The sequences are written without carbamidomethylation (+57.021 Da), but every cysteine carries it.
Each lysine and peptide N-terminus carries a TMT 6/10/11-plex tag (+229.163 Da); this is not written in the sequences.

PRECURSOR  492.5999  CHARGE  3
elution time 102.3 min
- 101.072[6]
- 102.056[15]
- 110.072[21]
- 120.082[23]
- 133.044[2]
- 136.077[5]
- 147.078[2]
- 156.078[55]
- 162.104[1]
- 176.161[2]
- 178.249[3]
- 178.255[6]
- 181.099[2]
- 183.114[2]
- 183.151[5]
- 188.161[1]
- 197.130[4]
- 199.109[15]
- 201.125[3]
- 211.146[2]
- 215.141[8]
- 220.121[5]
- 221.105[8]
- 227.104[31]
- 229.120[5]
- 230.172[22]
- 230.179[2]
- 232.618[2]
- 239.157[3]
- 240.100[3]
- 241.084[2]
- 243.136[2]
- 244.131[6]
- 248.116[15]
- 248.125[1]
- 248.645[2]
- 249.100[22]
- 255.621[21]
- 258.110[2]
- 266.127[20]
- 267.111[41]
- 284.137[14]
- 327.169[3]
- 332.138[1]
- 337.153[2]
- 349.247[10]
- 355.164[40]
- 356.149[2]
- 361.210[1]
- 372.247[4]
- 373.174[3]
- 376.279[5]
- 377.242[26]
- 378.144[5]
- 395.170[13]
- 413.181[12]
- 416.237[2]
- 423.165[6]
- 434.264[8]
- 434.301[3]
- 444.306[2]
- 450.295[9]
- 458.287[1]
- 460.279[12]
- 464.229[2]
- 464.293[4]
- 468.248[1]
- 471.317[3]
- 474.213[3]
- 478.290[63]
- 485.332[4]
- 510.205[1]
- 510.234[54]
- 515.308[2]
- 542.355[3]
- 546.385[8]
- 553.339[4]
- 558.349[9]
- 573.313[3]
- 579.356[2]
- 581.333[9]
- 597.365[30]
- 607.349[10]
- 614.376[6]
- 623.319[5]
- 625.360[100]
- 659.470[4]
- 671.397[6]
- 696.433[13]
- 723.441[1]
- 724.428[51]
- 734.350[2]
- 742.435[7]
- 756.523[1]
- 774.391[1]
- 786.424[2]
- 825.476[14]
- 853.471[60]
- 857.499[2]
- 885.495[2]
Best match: FTFVEIPEQH
Probability: 0.99
Precursor mass error: +8.1 ppm | Matched intensity: 78% | Protein match: ATP-dependent RNA helicase CshA (Dhaf_3118, B8G080) | Protein positions: 495-504 | Species: Desulfitobacterium hafniense | Precursor neutral mass: 1474.778 Da | Specificity: one end was not made by the enzyme | Order not shown by the fragments: none
Peak identities: b3 = 625.360, b2 = 478.290, b5 = 853.471, y1 = 156.078, y4 = 510.234, b4 = 724.428, y2-17 = 267.111, int(PEQ) = 355.164, int(PE) = 227.104, a3 = 597.365, b1 = 377.242, imm(F) = 120.082, cleaved tag = 230.172, imm(H) = 110.072, y4^2+ = 255.621, y2-18 = 266.127, imm(E) = 102.056, int(PE-28) = 199.109, a5 = 825.476, y2 = 284.137, y3-18 = 395.170, a4 = 696.433, b2-18 = 460.279, y3 = 413.181, b3-18 = 607.349, a1 = 349.247, a2 = 450.295, int(EI-28) = 215.141, imm(Q) = 101.072, int(VE) = 229.120, y5 = 623.319, int(IP-28) = 183.151, int(EQ-18) = 240.100, int(VE-28) = 201.125, int(EI) = 243.136, int(EQ) = 258.110, int(PEQ-18) = 337.153, int(IP) = 211.146, y6-18 = 734.350, int(IPEQ) = 468.248

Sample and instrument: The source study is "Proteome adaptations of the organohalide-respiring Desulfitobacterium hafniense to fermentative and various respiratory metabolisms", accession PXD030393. Organism(s): Desulfitobacterium hafniense DCB-2. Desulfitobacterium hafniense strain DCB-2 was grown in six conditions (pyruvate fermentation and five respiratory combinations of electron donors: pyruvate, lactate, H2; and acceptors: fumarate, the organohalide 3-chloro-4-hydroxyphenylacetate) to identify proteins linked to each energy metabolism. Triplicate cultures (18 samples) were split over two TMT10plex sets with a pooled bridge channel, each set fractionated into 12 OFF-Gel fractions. The sample was digested using trypsin. Instrument and fragmentation method: Orbitrap Fusion Lumos, HCD.